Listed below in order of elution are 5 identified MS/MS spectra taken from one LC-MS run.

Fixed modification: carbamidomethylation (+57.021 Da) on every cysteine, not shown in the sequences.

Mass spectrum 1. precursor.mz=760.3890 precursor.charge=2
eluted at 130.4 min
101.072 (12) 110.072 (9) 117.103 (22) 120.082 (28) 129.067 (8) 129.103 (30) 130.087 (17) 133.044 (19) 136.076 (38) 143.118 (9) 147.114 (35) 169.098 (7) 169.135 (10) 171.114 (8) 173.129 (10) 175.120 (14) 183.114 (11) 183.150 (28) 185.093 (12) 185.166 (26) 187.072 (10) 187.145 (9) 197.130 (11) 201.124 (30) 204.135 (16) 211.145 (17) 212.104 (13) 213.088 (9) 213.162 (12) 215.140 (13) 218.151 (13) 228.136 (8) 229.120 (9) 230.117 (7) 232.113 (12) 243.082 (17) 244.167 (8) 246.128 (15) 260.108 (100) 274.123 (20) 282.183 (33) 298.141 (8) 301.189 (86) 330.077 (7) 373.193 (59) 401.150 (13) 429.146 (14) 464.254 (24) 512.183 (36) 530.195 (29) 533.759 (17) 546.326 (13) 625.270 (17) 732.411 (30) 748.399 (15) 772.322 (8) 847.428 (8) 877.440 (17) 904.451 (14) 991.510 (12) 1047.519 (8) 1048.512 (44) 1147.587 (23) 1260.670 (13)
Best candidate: VCIVGSGN[+0.9840]WGSAIAK
Posterior probability: 99%
Peak labels:
101.072 (12)(unknown) 110.072 (9)(unknown) 117.103 (22)(unknown) 120.082 (28)(unknown) 129.067 (8)(unknown) 129.103 (30)(y1-H2O) 130.087 (17)(y1-NH3) 133.044 (19)(C(cam) immonium) 136.076 (38)(unknown) 143.118 (9)(unknown) 147.114 (35)(y1) 169.098 (7)(unknown) 169.135 (10)(unknown) 171.114 (8)(unknown) 173.129 (10)(unknown) 175.120 (14)(unknown) 183.114 (11)(unknown) 183.150 (28)(unknown) 185.093 (12)(unknown) 185.166 (26)(unknown) 187.072 (10)(unknown) 187.145 (9)(unknown) 197.130 (11)(unknown) 201.124 (30)(y2-NH3) 204.135 (16)(unknown) 211.145 (17)(unknown) 212.104 (13)(unknown) 213.088 (9)(unknown) 213.162 (12)(unknown) 215.140 (13)(unknown) 218.151 (13)(y2) 228.136 (8)(unknown) 229.120 (9)(unknown) 230.117 (7)(unknown) 232.113 (12)(a2) 243.082 (17)(unknown) 244.167 (8)(unknown) 246.128 (15)(unknown) 260.108 (100)(b2) 274.123 (20)(unknown) 282.183 (33)(unknown) 298.141 (8)(unknown) 301.189 (86)(unknown) 330.077 (7)(unknown) 373.193 (59)(b3) 401.150 (13)(unknown) 429.146 (14)(unknown) 464.254 (24)(unknown) 512.183 (36)(unknown) 530.195 (29)(unknown) 533.759 (17)(unknown) 546.326 (13)(y6) 625.270 (17)(unknown) 732.411 (30)(y7) 748.399 (15)(unknown) 772.322 (8)(unknown) 847.428 (8)(y8) 877.440 (17)(unknown) 904.451 (14)(y9) 991.510 (12)(unknown) 1047.519 (8)(unknown) 1048.512 (44)(y11) 1147.587 (23)(y12) 1260.670 (13)(y13)

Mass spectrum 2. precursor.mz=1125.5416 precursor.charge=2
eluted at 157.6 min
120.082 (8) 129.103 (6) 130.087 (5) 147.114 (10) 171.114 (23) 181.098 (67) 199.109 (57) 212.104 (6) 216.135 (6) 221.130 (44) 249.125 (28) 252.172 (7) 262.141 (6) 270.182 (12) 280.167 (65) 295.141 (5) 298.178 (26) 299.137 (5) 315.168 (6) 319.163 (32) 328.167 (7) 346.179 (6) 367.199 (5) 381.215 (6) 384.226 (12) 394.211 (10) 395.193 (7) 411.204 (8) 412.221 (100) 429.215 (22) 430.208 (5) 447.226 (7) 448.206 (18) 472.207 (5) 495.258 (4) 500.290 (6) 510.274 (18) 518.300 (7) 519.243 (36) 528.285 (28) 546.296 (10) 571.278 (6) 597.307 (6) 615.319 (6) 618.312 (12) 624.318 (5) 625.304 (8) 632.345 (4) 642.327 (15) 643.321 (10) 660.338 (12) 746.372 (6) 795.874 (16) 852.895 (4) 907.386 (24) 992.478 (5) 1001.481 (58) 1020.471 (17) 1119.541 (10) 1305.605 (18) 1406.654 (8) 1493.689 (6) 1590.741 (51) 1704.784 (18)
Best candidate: TFPTVNPSTGEVICQ[+0.9840]VAEGDK
Posterior probability: 99%
Peak labels:
120.082 (8)(F immonium) 129.103 (6)(y1-H2O) 130.087 (5)(y1-NH3) 147.114 (10)(y1) 171.114 (23)(int. VA) 181.098 (67)(int. PT-H2O) 199.109 (57)(int. PT) 212.104 (6)(int. NP) 216.135 (6)(unknown) 221.130 (44)(a2) 249.125 (28)(b2) 252.172 (7)(unknown) 262.141 (6)(y2) 270.182 (12)(unknown) 280.167 (65)(int. PTV-H2O) 295.141 (5)(unknown) 298.178 (26)(int. PTV) 299.137 (5)(int. NPS) 315.168 (6)(int. TVN) 319.163 (32)(y3) 328.167 (7)(b3-H2O) 346.179 (6)(b3) 367.199 (5)(unknown) 381.215 (6)(unknown) 384.226 (12)(unknown) 394.211 (10)(unknown) 395.193 (7)(unknown) 411.204 (8)(unknown) 412.221 (100)(int. PTVN) 429.215 (22)(b4-H2O) 430.208 (5)(unknown) 447.226 (7)(b4) 448.206 (18)(y4) 472.207 (5)(int. PSTGE) 495.258 (4)(unknown) 500.290 (6)(unknown) 510.274 (18)(unknown) 518.300 (7)(a5) 519.243 (36)(y5) 528.285 (28)(b5-H2O) 546.296 (10)(b5) 571.278 (6)(int. PSTGEV) 597.307 (6)(unknown) 615.319 (6)(unknown) 618.312 (12)(y6) 624.318 (5)(unknown) 625.304 (8)(unknown) 632.345 (4)(a6) 642.327 (15)(b6-H2O) 643.321 (10)(unknown) 660.338 (12)(b6) 746.372 (6)(unknown) 795.874 (16)(y15++) 852.895 (4)(y16++) 907.386 (24)(y8) 992.478 (5)(y19-H2O++) 1001.481 (58)(y19++) 1020.471 (17)(y9) 1119.541 (10)(y10) 1305.605 (18)(y12) 1406.654 (8)(y13) 1493.689 (6)(y14) 1590.741 (51)(y15) 1704.784 (18)(y16)

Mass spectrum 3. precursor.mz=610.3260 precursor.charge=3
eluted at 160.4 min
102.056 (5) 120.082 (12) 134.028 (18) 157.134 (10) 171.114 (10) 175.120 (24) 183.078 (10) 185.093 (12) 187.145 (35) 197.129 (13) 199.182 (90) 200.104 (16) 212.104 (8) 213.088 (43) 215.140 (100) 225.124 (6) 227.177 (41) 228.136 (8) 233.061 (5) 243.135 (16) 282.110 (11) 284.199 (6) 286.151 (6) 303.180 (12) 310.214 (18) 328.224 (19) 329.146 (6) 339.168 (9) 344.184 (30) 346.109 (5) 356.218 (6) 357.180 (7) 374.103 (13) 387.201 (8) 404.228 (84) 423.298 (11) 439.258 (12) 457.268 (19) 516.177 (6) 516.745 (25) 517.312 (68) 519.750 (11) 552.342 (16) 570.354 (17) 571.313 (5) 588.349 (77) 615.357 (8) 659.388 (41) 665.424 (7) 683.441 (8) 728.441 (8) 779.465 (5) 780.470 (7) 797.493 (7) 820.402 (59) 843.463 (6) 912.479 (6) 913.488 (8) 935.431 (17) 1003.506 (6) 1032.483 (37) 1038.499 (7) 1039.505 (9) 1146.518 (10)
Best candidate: LITIEIN[+0.9840]PDCAAITQR
Posterior probability: 95%
Peak labels:
102.056 (5)(E immonium) 120.082 (12)(unknown) 134.028 (18)(unknown) 157.134 (10)(unknown) 171.114 (10)(unknown) 175.120 (24)(y1) 183.078 (10)(unknown) 185.093 (12)(int. N[+0.9840]P-CO) 187.145 (35)(int. IT-CO) 197.129 (13)(int. IT-H2O) 199.182 (90)(a2) 200.104 (16)(unknown) 212.104 (8)(unknown) 213.088 (43)(int. N[+0.9840]P) 215.140 (100)(int. IT) 225.124 (6)(int. IE-H2O) 227.177 (41)(b2) 228.136 (8)(unknown) 233.061 (5)(unknown) 243.135 (16)(int. IE) 282.110 (11)(unknown) 284.199 (6)(unknown) 286.151 (6)(y2-NH3) 303.180 (12)(y2) 310.214 (18)(b3-H2O) 328.224 (19)(b3) 329.146 (6)(unknown) 339.168 (9)(unknown) 344.184 (30)(int. TIE) 346.109 (5)(unknown) 356.218 (6)(int. IEI) 357.180 (7)(unknown) 374.103 (13)(unknown) 387.201 (8)(y3-NH3) 404.228 (84)(y3) 423.298 (11)(b4-H2O) 439.258 (12)(unknown) 457.268 (19)(int. ITIE) 516.177 (6)(unknown) 516.745 (25)(unknown) 517.312 (68)(y4) 519.750 (11)(unknown) 552.342 (16)(b5-H2O) 570.354 (17)(b5) 571.313 (5)(unknown) 588.349 (77)(y5) 615.357 (8)(unknown) 659.388 (41)(y6) 665.424 (7)(b6-H2O) 683.441 (8)(b6) 728.441 (8)(unknown) 779.465 (5)(unknown) 780.470 (7)(unknown) 797.493 (7)(unknown) 820.402 (59)(unknown) 843.463 (6)(unknown) 912.479 (6)(unknown) 913.488 (8)(unknown) 935.431 (17)(unknown) 1003.506 (6)(unknown) 1032.483 (37)(unknown) 1038.499 (7)(unknown) 1039.505 (9)(unknown) 1146.518 (10)(y10)

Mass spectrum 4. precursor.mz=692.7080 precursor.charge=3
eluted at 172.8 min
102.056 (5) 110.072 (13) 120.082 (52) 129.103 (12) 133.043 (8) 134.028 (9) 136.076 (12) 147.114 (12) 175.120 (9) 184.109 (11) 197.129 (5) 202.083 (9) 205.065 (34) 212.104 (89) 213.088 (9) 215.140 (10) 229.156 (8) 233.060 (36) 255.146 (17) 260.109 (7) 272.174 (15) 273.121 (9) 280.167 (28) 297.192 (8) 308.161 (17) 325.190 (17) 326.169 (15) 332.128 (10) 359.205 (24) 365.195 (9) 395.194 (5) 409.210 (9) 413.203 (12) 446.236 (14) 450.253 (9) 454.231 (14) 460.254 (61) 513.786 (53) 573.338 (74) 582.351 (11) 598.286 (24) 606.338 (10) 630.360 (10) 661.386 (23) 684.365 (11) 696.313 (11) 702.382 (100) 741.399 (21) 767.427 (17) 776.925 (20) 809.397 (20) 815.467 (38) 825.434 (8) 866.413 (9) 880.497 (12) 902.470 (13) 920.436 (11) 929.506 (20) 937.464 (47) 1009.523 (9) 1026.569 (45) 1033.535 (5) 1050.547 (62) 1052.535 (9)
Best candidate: CAVLN[+0.9840]HLGALPNIELTSPR
Posterior probability: 98%
Peak labels:
102.056 (5)(E immonium) 110.072 (13)(H immonium) 120.082 (52)(unknown) 129.103 (12)(unknown) 133.043 (8)(a1) 134.028 (9)(unknown) 136.076 (12)(unknown) 147.114 (12)(unknown) 175.120 (9)(y1) 184.109 (11)(int. PN-CO) 197.129 (5)(int. LT-H2O) 202.083 (9)(unknown) 205.065 (34)(unknown) 212.104 (89)(int. PN) 213.088 (9)(unknown) 215.140 (10)(int. LT) 229.156 (8)(unknown) 233.060 (36)(unknown) 255.146 (17)(y2-NH3) 260.109 (7)(unknown) 272.174 (15)(y2) 273.121 (9)(unknown) 280.167 (28)(unknown) 297.192 (8)(unknown) 308.161 (17)(unknown) 325.190 (17)(int. LPN) 326.169 (15)(unknown) 332.128 (10)(unknown) 359.205 (24)(y3) 365.195 (9)(unknown) 395.194 (5)(unknown) 409.210 (9)(unknown) 413.203 (12)(unknown) 446.236 (14)(unknown) 450.253 (9)(unknown) 454.231 (14)(int. PNIE) 460.254 (61)(y4) 513.786 (53)(y9++) 573.338 (74)(y5) 582.351 (11)(unknown) 598.286 (24)(unknown) 606.338 (10)(unknown) 630.360 (10)(unknown) 661.386 (23)(unknown) 684.365 (11)(y6-H2O) 696.313 (11)(b6) 702.382 (100)(y6) 741.399 (21)(unknown) 767.427 (17)(unknown) 776.925 (20)(unknown) 809.397 (20)(b7) 815.467 (38)(y7) 825.434 (8)(unknown) 866.413 (9)(unknown) 880.497 (12)(unknown) 902.470 (13)(unknown) 920.436 (11)(b9-NH3) 929.506 (20)(y8) 937.464 (47)(b9) 1009.523 (9)(unknown) 1026.569 (45)(y9) 1033.535 (5)(unknown) 1050.547 (62)(b10) 1052.535 (9)(unknown)

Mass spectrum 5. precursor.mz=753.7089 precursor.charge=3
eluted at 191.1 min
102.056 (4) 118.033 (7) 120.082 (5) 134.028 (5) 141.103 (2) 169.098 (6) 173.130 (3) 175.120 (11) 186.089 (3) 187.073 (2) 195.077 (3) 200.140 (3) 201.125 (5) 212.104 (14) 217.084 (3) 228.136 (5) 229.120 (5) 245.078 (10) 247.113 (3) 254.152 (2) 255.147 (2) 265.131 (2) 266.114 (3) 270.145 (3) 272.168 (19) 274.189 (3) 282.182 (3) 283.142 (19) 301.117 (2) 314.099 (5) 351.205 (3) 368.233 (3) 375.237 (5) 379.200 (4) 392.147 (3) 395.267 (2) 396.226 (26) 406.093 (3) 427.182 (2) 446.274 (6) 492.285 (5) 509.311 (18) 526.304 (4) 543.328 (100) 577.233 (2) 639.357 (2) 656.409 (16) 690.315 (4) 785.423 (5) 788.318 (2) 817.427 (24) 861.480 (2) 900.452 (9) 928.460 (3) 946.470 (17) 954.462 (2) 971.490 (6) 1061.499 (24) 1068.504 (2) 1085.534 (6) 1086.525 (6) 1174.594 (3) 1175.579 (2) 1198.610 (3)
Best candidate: NPAIIFEDAN[+0.9840]LDECIPATVR
Posterior probability: 95%
Peak labels:
102.056 (4)(E immonium) 118.033 (7)(unknown) 120.082 (5)(F immonium) 134.028 (5)(unknown) 141.103 (2)(int. PA-CO) 169.098 (6)(int. PA) 173.130 (3)(int. TV-CO) 175.120 (11)(y1) 186.089 (3)(unknown) 187.073 (2)(int. DA) 195.077 (3)(b2-NH3) 200.140 (3)(unknown) 201.125 (5)(int. TV) 212.104 (14)(b2) 217.084 (3)(int. ED-CO) 228.136 (5)(unknown) 229.120 (5)(int. N[+0.9840]L) 245.078 (10)(int. ED) 247.113 (3)(unknown) 254.152 (2)(unknown) 255.147 (2)(a3) 265.131 (2)(b3-H2O) 266.114 (3)(b3-NH3) 270.145 (3)(int. PAT) 272.168 (19)(y5++) 274.189 (3)(y2) 282.182 (3)(int. PAI) 283.142 (19)(b3) 301.117 (2)(unknown) 314.099 (5)(unknown) 351.205 (3)(unknown) 368.233 (3)(a4) 375.237 (5)(y3) 379.200 (4)(b4-NH3) 392.147 (3)(int. FED) 395.267 (2)(int. PAII) 396.226 (26)(b4) 406.093 (3)(unknown) 427.182 (2)(unknown) 446.274 (6)(y4) 492.285 (5)(b5-NH3) 509.311 (18)(b5) 526.304 (4)(y5-NH3) 543.328 (100)(y5) 577.233 (2)(unknown) 639.357 (2)(b6-NH3) 656.409 (16)(y6) 690.315 (4)(unknown) 785.423 (5)(b7) 788.318 (2)(unknown) 817.427 (24)(unknown) 861.480 (2)(unknown) 900.452 (9)(b8) 928.460 (3)(y8-NH3) 946.470 (17)(unknown) 954.462 (2)(b9-NH3) 971.490 (6)(b9) 1061.499 (24)(unknown) 1068.504 (2)(b10-H2O) 1085.534 (6)(unknown) 1086.525 (6)(b10) 1174.594 (3)(unknown) 1175.579 (2)(unknown) 1198.610 (3)(unknown)

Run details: organism=Homo sapiens. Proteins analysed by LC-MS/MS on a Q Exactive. Experimental condition: method: Q Exactive, LC-MS/MS. The digesting enzyme was trypsin. The peptide ions were fragmented by HCD.